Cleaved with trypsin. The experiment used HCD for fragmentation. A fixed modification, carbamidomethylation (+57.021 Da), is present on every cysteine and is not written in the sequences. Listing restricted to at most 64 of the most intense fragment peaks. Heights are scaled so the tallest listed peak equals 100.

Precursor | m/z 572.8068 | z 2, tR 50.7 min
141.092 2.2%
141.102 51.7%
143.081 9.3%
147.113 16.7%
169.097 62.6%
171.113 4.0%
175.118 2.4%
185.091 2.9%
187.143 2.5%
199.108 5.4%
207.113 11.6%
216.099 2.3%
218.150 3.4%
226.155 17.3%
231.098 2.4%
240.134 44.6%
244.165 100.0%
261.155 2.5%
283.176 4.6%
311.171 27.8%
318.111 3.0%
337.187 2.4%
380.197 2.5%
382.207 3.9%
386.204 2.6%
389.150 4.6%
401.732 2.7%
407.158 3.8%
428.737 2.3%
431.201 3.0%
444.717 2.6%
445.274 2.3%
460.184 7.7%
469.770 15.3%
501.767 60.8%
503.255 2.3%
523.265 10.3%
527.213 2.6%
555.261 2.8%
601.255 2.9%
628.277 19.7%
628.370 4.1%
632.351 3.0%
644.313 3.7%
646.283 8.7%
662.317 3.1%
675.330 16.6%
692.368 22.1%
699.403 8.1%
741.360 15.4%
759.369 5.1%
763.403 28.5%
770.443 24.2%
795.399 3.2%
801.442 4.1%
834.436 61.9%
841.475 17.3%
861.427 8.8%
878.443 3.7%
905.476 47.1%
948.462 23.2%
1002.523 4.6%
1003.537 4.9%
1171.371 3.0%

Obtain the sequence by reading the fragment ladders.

Precursor m/z = 572.8068, charge = 2+, neutral mass = 1143.599 Da.

y ions, from the C-terminus, starting at water plus a proton (19.018):
y1 147.113: +128.095 = K
y2 244.165: +97.052 = P
y? 692.368: +448.203 = residues left unassigned
y? 763.403: +71.035 = A
y? 834.436: +71.033 = A
y? 905.476: +71.040 = A
y? 1002.523: +97.047 = P
Last y -> MH+ (whole peptide): 142.08 = maybe A + A

b series, reading in from the N-terminus, initial value a proton (1.007):
b2 143.081: +142.074 = maybe A + A
b3 240.134: +97.053 = P
b4 311.171: +71.037 = A
b5 382.207: +71.036 = A

Result: {142.074}PAAA{448.203}PK, incomplete where a mass is shown.

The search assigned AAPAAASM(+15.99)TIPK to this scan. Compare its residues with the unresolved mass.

- AA: calculated 142.074, observed 142.074
- SM(+15.99)TI: calculated 448.199, observed 448.203
The peptide's calculated mass is 1143.596 Da.

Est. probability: 99%
Fragment annotation: y2 at 244.165, internal AP at 169.097, y8 at 834.436, y10(2+) at 501.767, internal AP-CO at 141.102, y9 at 905.476, b3 at 240.134, y7 at 763.403, b4 at 311.171, y8-CH4SO at 770.443, y6 at 692.368, y2-H2O at 226.155, y9-CH4SO at 841.475, y1 at 147.113, y6-NH3 at 675.330, y10-CH4SO(2+) at 469.770, b2 at 143.081, y7-CH4SO at 699.403, y10 at 1002.523, a4 at 283.176, y6-CH4SO at 628.370, b5 at 382.207, internal ASM(+15.99)T at 407.158